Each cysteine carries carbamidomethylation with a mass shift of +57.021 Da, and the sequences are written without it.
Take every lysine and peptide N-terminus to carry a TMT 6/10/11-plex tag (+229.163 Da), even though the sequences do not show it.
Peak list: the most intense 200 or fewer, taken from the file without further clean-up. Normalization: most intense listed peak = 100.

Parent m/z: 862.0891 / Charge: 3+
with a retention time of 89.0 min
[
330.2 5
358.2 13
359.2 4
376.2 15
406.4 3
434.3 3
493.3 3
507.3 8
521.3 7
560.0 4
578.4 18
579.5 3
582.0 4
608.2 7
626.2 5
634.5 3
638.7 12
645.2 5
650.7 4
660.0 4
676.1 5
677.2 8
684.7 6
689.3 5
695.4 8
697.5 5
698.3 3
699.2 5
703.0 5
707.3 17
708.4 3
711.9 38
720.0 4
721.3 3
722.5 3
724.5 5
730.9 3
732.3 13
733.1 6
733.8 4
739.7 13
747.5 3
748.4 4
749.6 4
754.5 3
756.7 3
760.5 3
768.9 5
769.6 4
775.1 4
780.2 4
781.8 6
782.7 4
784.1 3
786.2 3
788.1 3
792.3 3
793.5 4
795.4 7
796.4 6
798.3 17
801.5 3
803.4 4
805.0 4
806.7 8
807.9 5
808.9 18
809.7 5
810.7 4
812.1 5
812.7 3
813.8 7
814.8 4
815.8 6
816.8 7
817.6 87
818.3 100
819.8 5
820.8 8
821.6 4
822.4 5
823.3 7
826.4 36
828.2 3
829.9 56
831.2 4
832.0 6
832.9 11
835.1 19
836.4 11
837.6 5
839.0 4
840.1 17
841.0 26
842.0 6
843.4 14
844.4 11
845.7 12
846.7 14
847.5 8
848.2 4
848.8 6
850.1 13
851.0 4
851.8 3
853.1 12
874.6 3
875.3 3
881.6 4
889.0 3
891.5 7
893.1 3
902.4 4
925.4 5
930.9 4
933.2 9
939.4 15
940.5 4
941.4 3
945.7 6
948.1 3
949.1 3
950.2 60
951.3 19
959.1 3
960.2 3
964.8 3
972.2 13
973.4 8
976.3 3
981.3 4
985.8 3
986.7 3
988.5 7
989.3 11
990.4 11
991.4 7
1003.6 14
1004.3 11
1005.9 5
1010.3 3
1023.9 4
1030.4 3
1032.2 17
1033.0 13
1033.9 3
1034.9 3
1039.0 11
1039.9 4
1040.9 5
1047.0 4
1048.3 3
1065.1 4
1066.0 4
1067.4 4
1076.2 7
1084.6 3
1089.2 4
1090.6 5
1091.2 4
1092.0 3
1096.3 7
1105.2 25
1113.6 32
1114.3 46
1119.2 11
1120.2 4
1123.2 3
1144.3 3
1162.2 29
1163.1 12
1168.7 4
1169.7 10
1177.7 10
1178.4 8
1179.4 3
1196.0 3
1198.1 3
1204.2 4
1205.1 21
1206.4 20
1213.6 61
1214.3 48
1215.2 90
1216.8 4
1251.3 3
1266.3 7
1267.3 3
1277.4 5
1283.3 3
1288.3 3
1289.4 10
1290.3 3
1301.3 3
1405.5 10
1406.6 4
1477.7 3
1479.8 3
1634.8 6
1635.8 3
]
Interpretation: QYSSYNFFRPDNEEAMK
ID confidence: 99%
Close rivals: none
Modified residues: only the fixed ones
Chemical formula: C110[13C]8H172N26[15N]2O35S
Share of listed intensity explained: 25%
Bond coverage: 10 of 16
Source protein: 6-phosphofructo-2-kinase/fructose-2,6-bisphosphatase 3 (PFKFB3, Q16875)
Order not shown by the fragments: S4-N6, F7-R9, P10-D11, A15-M16
Peak assignments: 358.2 is b1+ or y1-H2O+; 376.2 is y1+; 578.4 is y3+; 579.5 is y3+ 13C; 608.2 is b3+; 707.3 is y4+; 708.4 is y4+ 13C; 711.9 is b9++; 806.7 is y11++; 808.9 is b11-H2O++; 818.3 is b11++; 836.4 is y5+; 837.6 is y5+ 13C; 939.4 is b13++; 950.2 is y6+; 951.3 is y6+ 13C; 972.2 is b6+; 989.3 is y14++; 1004.3 is b14++; 1032.2 is y15++; 1105.2 is b16++ or y16-H2O++; 1114.3 is y16++

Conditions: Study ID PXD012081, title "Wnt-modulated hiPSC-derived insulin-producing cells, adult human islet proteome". Sample species: Homo sapiens. Sample details: run type: fraction series; material: hiPSC-derived pancreatic endocrine cells and adult pancreatic islets (mixed in TMT pool); extract: basic pH reversed-phase peptide fraction. Protease for the digest: trypsin. Mass spectrometer Orbitrap Fusion, fragmentation CID. Fragments were measured at unit resolution, so match them within 0.5 m/z.